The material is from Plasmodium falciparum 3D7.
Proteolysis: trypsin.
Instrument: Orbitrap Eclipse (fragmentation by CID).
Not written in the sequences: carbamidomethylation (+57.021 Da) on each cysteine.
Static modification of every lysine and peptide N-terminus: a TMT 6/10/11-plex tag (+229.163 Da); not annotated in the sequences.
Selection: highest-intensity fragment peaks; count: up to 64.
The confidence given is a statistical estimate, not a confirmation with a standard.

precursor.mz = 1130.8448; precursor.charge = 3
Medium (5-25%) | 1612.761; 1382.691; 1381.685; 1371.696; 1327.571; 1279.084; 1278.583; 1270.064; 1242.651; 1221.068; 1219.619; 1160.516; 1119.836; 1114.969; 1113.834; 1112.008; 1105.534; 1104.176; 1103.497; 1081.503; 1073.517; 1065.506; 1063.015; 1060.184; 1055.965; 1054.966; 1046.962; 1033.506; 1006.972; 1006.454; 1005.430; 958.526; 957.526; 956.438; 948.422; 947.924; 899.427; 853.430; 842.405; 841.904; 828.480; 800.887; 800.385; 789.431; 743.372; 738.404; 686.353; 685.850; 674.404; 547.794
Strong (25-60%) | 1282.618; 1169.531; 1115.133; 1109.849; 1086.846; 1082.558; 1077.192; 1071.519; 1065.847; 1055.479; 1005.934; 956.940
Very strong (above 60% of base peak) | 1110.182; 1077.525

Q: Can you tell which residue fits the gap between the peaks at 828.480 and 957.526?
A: The interval measures 129.046 and matches glutamate (E), residue mass 129.043.

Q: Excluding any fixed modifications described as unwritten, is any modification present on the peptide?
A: Yes. Present: phosphorylation on T13 and oxidation on M22.

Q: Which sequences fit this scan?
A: GISLNNEHFENDT[Phospho]NDVLNSDDM[Oxidation]NTK
Est. probability: 99%

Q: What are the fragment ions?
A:
738.404,y4
853.430,y5
1169.531,y8
1282.618,y9
1381.685,y10
828.480,b6
957.526,b7
547.794,b8^2+
685.850,b10^2+
800.385,b12^2+
1005.430,b15^2+
1054.966,b16^2+
674.404,y4-CH4SO
789.431,y5-CH4SO
1105.534,y8-CH4SO
841.904,b13-H3PO4^2+
956.438,b15-H3PO4^2+
686.353,b10^2+ M+1
800.887,b12^2+ M+1
842.405,b13-H3PO4^2+ M+1
956.940,b15-H3PO4^2+ M+1
958.526,b7 M+1
1382.691,y10 M+1

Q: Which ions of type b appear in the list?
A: b6, b7, b8, b10, b12, b15 and b16.

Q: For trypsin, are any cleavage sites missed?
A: No, none.

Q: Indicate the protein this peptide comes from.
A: DNA2/NAM7 helicase, putative (PF3D7_1010200, Q8IJU3), residues 1745 to 1769.

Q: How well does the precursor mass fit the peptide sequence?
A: Compared with the calculated m/z (1130.8448), the error amounts to 0.0 ppm.